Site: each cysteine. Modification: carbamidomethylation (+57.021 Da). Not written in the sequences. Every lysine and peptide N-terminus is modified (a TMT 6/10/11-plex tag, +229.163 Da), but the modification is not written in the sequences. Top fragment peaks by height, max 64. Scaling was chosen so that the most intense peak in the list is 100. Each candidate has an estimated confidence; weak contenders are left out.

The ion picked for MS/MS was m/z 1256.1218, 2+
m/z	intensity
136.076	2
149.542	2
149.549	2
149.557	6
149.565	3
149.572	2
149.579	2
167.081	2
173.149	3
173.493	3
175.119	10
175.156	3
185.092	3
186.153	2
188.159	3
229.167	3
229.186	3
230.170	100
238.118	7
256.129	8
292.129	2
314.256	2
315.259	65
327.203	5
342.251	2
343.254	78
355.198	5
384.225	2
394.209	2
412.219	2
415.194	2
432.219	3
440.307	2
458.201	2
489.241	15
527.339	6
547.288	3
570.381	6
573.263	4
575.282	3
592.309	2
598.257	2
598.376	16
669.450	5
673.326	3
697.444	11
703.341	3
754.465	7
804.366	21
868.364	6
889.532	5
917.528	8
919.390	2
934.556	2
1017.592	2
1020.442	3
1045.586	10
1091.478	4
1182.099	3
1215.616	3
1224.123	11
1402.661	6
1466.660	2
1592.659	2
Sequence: IPSAVGYQPTLATDM(+15.99)GTMQER
Confidence: 0.55
Other possibilities: IPSAVGYQPTLATDMGTM(+15.99)QER (confidence 0.45)
Too few site-determining ions to place the modification firmly.
Precursor neutral mass: 2510.229 Da
Assigned peaks, assuming the first: {"175.119": "y1+", "432.219": "y3+", "868.364": "y7+", "1466.660": "y13+", "343.254": "b1+", "440.307": "b2+", "527.339": "b3+", "598.376": "b4+", "697.444": "b5+", "754.465": "b6+", "917.528": "b7+", "1045.586": "b8+", "415.194": "y3-NH3+", "804.366": "y7-CH4SO+", "919.390": "y8-CH4SO+", "1020.442": "y9-CH4SO+", "1091.478": "y10-CH4SO+", "1402.661": "y13-CH4SO+", "315.259": "a1+", "570.381": "a4+", "669.450": "a5+", "889.532": "a7+", "1017.592": "a8+", "1224.123": "precursor-CH4SO++", "167.081": "internal-PS-H2O", "185.092": "internal-PS", "238.118": "internal-PSA-H2O", "256.129": "internal-PSA", "292.129": "internal-YQ", "355.198": "internal-PSAV", "412.219": "internal-PSAVG", "575.282": "internal-PSAVGY", "136.076": "immonium Y", "230.170": "tag ion"}

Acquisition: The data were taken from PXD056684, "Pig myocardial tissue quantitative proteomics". This one is from Sus scrofa domesticus. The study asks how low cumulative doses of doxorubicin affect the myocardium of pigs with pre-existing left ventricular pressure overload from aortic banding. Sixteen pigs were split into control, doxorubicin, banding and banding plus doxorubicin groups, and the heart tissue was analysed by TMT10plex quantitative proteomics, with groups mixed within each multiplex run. Sample conditions: strain: Large White; material: myocardial tissue. For digestion, trypsin was used. Spectra from Orbitrap Fusion, fragmentation method HCD.